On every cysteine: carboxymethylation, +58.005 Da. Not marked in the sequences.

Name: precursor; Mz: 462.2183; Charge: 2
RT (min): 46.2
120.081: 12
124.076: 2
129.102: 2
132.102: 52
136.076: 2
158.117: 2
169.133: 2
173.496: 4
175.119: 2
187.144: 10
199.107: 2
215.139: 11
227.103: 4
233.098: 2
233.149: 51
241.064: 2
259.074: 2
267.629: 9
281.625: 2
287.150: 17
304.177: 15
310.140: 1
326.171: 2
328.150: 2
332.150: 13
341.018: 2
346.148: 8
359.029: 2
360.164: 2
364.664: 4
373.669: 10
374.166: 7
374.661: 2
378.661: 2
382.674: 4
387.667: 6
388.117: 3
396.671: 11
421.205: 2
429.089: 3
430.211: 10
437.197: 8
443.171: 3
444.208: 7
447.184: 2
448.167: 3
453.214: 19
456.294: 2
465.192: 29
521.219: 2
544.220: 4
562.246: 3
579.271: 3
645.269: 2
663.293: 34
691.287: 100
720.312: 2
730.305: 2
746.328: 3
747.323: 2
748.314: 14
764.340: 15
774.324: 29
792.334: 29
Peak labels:
120.081,Imm-F
132.102,y1
199.107,internal PE-CO
215.139,y2-H2O
227.103,internal PE
233.149,y2
259.074,internal CP
281.625,b4^2+
287.150,b2-NH3
304.177,b2
310.140,internal PET-H2O
328.150,internal PET
346.148,b5^2+
387.667,b6-H2O^2+
388.117,internal CPE
396.671,b6^2+
437.197,a3
447.184,b3-H2O
448.167,b3-NH3
453.214,precursor-H2O^2+
465.192,b3
544.220,internal RCPE
562.246,b4
663.293,a5
691.287,b5
764.340,a6
774.324,b6-H2O
792.334,b6
Sequence: FRCPETL
How sure: good
Modified residues: only the fixed ones
Formula: C40H62N10O13S
Calculated monoisotopic mass: 922.4219 Da
Intensity explained: 77%
Cleavages seen: 5 of 6
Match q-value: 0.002
Cleavage: one end was not made by the enzyme
Order not fixed by the main ion series: F1-R2

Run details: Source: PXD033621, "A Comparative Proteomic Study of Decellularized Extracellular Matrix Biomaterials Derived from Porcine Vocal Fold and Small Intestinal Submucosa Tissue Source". Sample from Sus scrofa. Experimental condition: material: vocal fold; treatment: decellularized. Digestion was done with trypsin. Mass spectrometer: Orbitrap Fusion.